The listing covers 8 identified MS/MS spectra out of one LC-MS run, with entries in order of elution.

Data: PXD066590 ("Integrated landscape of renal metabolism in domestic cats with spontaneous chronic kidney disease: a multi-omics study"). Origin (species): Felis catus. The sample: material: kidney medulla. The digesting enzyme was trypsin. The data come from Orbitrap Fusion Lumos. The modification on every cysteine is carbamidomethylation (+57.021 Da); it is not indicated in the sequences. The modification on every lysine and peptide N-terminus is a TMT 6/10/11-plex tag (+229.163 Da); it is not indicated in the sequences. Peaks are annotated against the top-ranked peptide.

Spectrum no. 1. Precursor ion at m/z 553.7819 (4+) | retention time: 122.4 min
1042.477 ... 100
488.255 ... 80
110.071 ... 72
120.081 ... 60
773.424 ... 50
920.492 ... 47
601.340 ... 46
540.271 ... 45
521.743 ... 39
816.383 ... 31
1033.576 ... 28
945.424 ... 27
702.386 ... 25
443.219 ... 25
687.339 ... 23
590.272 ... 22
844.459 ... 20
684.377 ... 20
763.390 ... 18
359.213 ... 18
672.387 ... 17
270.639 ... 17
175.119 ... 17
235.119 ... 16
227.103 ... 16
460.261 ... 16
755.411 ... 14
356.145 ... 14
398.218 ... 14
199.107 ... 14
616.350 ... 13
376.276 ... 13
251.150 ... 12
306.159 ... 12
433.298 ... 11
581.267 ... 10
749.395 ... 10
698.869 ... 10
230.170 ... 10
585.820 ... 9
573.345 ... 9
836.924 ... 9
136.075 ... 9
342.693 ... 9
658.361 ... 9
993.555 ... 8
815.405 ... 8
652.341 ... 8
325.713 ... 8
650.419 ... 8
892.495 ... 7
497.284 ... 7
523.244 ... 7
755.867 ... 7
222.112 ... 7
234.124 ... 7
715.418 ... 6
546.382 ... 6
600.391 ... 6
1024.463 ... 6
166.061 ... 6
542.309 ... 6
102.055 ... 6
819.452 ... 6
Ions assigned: {"y1": 175.12, "y2": 306.16, "y3": 443.22, "y3 2+": 222.11, "y4": 540.27, "y4 2+": 270.64, "y5": 687.34, "y6": 816.38, "y7": 945.42, "y8": 1042.48, "y8 2+": 521.74, "y9 2+": 590.27, "y12 2+": 755.87, "b1": 359.21, "b2": 488.26, "b3": 601.34, "b4": 702.39, "b5": 773.42, "b6": 920.49, "b7": 1033.58, "b8 2+": 585.82, "b10 2+": 698.87, "b11 2+": 763.39, "b12 2+": 836.92, "y4-NH3": 523.24, "y8-H2O": 1024.46, "y9-H2O 2+": 581.27, "b4-H2O": 684.38, "b5-H2O": 755.41, "a2": 460.26, "a3": 573.35, "a6": 892.50, "int(PE-CO)": 199.11, "int(PE)": 227.10, "int(HP)": 235.12, "int(LH)": 251.15, "int(PEE)": 356.15, "int(FLH)": 398.22, "E immonium": 102.06, "H immonium": 110.07, "F immonium": 120.08, "intact tag": 230.17}
Top candidate: EELTAFLHPEEFPHMR, almost certain

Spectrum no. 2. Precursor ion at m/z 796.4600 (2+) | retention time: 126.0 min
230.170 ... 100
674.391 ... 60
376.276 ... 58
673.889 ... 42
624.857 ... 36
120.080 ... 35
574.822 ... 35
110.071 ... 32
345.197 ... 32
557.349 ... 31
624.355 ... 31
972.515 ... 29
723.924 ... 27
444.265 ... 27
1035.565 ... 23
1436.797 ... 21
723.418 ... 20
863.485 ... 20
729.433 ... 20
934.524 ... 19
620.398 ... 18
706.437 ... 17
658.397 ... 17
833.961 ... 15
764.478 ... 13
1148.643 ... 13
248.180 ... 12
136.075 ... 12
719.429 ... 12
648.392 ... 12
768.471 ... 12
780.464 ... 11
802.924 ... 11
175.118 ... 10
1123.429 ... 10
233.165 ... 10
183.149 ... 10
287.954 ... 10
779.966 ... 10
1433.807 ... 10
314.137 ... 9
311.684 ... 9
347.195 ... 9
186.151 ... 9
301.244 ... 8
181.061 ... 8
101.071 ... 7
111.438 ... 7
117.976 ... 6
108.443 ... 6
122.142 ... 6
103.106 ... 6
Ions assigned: {"y1": 376.28, "y3": 620.40, "y6": 863.49, "y7": 934.52, "y8": 1035.57, "y9": 1148.64, "y9 2+": 574.82, "b1": 345.20, "b2": 444.27, "b3": 557.35, "b4": 658.40, "b5": 729.43, "b8": 972.52, "intact tag": 230.17}
Top candidate: DVITAAGDMLK, almost certain

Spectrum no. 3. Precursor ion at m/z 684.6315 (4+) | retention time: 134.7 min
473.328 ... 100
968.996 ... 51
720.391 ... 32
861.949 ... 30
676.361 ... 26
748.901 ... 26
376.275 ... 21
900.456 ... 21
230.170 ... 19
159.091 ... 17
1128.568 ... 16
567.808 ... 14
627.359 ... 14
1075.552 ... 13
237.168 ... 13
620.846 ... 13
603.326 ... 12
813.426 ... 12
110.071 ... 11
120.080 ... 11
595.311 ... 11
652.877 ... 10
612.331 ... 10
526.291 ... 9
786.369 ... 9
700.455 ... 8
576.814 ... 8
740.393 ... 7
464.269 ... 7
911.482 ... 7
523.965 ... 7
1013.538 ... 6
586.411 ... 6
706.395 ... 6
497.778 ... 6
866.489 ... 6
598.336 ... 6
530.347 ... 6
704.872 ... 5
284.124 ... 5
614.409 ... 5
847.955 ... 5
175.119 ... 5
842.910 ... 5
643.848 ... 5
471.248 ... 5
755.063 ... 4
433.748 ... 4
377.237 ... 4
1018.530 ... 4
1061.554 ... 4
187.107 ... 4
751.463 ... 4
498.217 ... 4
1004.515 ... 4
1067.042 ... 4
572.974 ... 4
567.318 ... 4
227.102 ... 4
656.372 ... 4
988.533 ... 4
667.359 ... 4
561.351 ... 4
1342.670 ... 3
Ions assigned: {"y1": 376.28, "y2": 473.33, "y2 2+": 237.17, "y3": 586.41, "y4": 700.46, "b1": 377.24, "b2": 464.27, "b3": 595.31, "b7 2+": 627.36, "b9 2+": 720.39, "b10 2+": 748.90, "b12 2+": 861.95, "b13 2+": 911.48, "b14 2+": 969.00, "b15 2+": 1018.53, "b16 2+": 1075.55, "y11-NH3 2+": 704.87, "b10-NH3 2+": 740.39, "b16-NH3 2+": 1067.04, "a3": 567.32, "int(PE)": 227.10, "int(EGP)": 284.12, "F immonium": 120.08, "intact tag": 230.17}
Top candidate: FSMPGFKGEGPEVDVNLPK, almost certain

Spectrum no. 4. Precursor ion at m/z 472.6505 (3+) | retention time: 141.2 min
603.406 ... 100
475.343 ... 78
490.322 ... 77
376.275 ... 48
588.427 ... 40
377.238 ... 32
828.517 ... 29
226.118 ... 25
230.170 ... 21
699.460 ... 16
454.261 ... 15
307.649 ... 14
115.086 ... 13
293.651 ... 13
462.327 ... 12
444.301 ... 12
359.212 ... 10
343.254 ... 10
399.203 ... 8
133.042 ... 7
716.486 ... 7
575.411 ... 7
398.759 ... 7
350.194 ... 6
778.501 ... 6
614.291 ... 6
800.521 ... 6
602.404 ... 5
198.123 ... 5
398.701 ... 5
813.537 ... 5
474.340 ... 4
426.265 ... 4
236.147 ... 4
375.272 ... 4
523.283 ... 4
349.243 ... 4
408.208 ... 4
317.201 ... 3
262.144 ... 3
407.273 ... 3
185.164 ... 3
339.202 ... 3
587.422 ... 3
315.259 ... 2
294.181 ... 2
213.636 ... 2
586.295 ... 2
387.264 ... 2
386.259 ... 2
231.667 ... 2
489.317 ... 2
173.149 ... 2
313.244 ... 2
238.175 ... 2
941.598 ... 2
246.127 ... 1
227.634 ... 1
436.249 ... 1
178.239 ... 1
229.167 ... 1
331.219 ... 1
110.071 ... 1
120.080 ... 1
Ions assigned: {"y1": 376.28, "y2": 475.34, "y2 2+": 238.18, "y3": 588.43, "y4": 716.49, "y5": 813.54, "y5 2+": 407.27, "b1": 377.24, "b2": 490.32, "b3": 603.41, "b5": 828.52, "b6": 941.60, "y4-NH3": 699.46, "y5-NH3 2+": 398.76, "a1": 349.24, "a2": 462.33, "a3": 575.41, "a5": 800.52, "int(PQ-CO)": 198.12, "int(PQ)": 226.12, "int(IPQ)": 339.20, "F immonium": 120.08, "intact tag": 230.17}
Top candidate: FIIPQIVK, almost certain

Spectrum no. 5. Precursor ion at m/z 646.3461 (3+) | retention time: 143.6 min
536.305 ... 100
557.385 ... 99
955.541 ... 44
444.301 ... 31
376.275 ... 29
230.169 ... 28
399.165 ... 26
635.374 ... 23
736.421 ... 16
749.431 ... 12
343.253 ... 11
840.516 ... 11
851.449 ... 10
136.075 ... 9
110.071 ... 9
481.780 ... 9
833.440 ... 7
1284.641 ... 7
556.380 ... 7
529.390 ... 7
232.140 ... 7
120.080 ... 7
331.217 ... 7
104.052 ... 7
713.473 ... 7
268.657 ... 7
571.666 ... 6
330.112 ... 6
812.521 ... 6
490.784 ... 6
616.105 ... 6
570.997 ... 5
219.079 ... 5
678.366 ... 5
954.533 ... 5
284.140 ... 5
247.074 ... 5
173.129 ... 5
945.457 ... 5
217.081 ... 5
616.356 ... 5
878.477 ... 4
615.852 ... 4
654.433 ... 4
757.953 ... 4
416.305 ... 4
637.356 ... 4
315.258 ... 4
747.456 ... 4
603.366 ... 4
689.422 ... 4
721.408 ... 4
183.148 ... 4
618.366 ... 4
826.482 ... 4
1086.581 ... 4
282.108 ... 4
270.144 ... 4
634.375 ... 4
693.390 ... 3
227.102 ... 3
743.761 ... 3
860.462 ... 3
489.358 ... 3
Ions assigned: {"y1": 376.28, "y2": 536.31, "y2 2+": 268.66, "y3": 635.37, "y4": 736.42, "y5": 851.45, "b1": 331.22, "b2": 444.30, "b3": 557.39, "b4": 654.43, "b5": 840.52, "b6": 955.54, "b7": 1086.58, "y5-H2O": 833.44, "b9-H2O": 1284.64, "a2": 416.31, "a3": 529.39, "a5": 812.52, "int(DT)": 217.08, "int(DM-CO)": 219.08, "int(DM)": 247.07, "int(PW)": 284.14, "int(PWD)": 399.17, "M immonium": 104.05, "intact tag": 230.17}
Top candidate: TILPWDMDTVCK, almost certain

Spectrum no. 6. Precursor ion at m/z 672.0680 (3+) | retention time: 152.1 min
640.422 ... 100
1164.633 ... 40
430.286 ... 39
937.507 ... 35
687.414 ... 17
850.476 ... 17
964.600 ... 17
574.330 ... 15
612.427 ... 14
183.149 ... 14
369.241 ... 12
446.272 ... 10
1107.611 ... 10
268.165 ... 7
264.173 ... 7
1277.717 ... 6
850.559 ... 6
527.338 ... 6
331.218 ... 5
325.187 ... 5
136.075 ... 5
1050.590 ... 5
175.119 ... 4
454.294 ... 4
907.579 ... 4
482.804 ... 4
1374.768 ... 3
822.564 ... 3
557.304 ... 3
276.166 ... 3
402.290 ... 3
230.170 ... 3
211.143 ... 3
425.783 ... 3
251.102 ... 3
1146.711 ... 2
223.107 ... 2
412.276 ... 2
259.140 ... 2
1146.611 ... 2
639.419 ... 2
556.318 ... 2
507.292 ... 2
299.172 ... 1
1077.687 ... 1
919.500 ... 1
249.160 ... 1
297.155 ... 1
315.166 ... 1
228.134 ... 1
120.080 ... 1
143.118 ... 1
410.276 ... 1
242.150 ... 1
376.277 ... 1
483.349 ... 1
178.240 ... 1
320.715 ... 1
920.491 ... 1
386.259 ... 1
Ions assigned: {"y1": 175.12, "y2": 276.17, "y4": 446.27, "y5": 574.33, "y6": 687.41, "y7": 850.48, "y8": 937.51, "y9": 1050.59, "y10": 1107.61, "y11": 1164.63, "y12": 1277.72, "y13": 1374.77, "b1": 331.22, "b2": 430.29, "b3": 527.34, "b4": 640.42, "b6": 850.56, "b7": 907.58, "b8": 964.60, "b9": 1077.69, "y2-NH3": 259.14, "y5-H2O": 556.32, "y5-NH3": 557.30, "y8-H2O": 919.50, "b2-H2O": 412.28, "b10-H2O": 1146.71, "a2": 402.29, "a4": 612.43, "a6": 822.56, "int(PL-CO)": 183.15, "int(PL)": 211.14, "int(SY-CO)": 223.11, "int(IGG)": 228.13, "int(IQ)": 242.15, "int(SY)": 251.10, "int(PIG)": 268.17, "int(IQG)": 299.17, "int(GGLS)": 315.17, "int(PIGG)": 325.19, "Y immonium": 136.08, "intact tag": 230.17}
Top candidate: TVPLPIGGLSYIQGLTR, almost certain

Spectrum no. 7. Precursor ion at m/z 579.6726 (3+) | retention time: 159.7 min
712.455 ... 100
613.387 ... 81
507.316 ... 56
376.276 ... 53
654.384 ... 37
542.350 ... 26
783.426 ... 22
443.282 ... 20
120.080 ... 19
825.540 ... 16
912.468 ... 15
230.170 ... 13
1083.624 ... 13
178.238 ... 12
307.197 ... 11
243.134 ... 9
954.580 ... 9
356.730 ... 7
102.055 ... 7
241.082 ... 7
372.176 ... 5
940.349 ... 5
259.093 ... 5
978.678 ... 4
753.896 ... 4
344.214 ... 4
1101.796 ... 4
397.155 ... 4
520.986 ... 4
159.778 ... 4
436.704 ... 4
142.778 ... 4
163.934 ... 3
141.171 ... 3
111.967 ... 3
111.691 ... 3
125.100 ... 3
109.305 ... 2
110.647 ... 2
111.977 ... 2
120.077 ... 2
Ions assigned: {"y1": 376.28, "y2": 507.32, "y3": 654.38, "y4": 783.43, "y5": 912.47, "b1": 344.21, "b2": 443.28, "b3": 542.35, "b4": 613.39, "b5": 712.46, "b6": 825.54, "b7": 954.58, "b8": 1083.62, "int(EE-H2O)": 241.08, "int(LE)": 243.13, "int(EE)": 259.09, "int(LEE)": 372.18, "E immonium": 102.06, "F immonium": 120.08, "intact tag": 230.17}
Top candidate: NVVAVLEEFMK, almost certain

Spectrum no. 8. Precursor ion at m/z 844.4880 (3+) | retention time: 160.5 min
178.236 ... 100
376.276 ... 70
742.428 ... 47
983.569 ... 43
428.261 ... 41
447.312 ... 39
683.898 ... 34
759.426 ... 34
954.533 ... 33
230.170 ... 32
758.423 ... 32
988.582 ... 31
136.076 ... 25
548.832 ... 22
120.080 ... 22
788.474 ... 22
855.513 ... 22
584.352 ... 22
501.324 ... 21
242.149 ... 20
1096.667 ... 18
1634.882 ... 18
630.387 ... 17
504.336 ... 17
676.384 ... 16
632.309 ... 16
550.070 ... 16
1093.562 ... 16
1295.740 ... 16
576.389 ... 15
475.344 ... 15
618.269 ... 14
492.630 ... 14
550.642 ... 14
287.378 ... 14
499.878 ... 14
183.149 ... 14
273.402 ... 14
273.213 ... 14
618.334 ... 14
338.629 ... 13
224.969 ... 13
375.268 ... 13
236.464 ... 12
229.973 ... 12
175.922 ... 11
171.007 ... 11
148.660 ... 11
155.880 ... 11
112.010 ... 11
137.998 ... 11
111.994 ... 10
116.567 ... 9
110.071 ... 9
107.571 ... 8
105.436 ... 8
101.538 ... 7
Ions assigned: {"y1": 376.28, "y2": 475.34, "y3": 576.39, "b5": 742.43, "b6": 855.51, "b7": 983.57, "b8": 1096.67, "b10": 1295.74, "y5-CH4SO": 788.47, "y7-CH4SO": 988.58, "a1": 273.21, "intact tag": 230.17}
Top candidate: AQEALLQLAQALSLM(ox)ETVK, highly likely